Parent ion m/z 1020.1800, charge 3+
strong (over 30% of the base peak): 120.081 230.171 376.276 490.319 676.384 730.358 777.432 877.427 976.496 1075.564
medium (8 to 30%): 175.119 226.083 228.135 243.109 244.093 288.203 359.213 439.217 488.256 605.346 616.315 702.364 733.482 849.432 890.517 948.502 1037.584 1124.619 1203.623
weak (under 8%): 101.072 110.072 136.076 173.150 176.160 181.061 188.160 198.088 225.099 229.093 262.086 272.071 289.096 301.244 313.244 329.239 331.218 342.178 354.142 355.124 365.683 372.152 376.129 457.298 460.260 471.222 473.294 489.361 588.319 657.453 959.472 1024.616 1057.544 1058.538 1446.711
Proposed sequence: (tmt)-EEQNFVVQNEINNM(ox)SFLTADNK(tmt)
Assignment confidence: 99%
Runners-up: -
Chemical formula: C126[13C]8H210N32[15N]2O45S; Monoisotopic mass: 3057.5119 Da; Mass error: +2.0 ppm; Share of listed intensity explained: 82%; Protein: Ryanodine receptor 1 (Ryr1, E9PZQ0); Position in protein: 3455-3476; Taxon: Mus musculus; Precursor neutral mass: 3057.518 Da
Annotated peaks:
101.072  Imm-Q
120.081  Imm-F
226.083  internal-NE-H2O
228.135  internal-VQ
229.093  internal-NN
230.171  tag ion
243.109  internal-QN
244.093  internal-NE
262.086  internal-NM(ox)
331.218  a1
342.178  internal-VQN
354.142  internal-EQN-H2O
359.213  b1
372.152  internal-EQN
376.129  internal-NNM(ox)
376.276  y1
460.260  a2
471.222  internal-VQNE
473.294  y2-NH3
488.256  b2
490.319  y2
588.319  a3
605.346  y3
616.315  b3
676.384  y4
702.364  a4
730.358  b4
777.432  y5
849.432  a5
877.427  b5
890.517  y6
948.502  a6
959.472  b6-NH3
976.496  b6
1037.584  y7
1057.544  b7-H2O
1058.538  b7-NH3
1075.564  b7
1124.619  y8
1203.623  b8
1446.711  b10

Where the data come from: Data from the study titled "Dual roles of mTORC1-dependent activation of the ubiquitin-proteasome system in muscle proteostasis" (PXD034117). The sample under study is from Mus musculus. Conditions of this sample: material: skeletal muscle. The proteins were cleaved with trypsin. Source instrument: Q Exactive HF.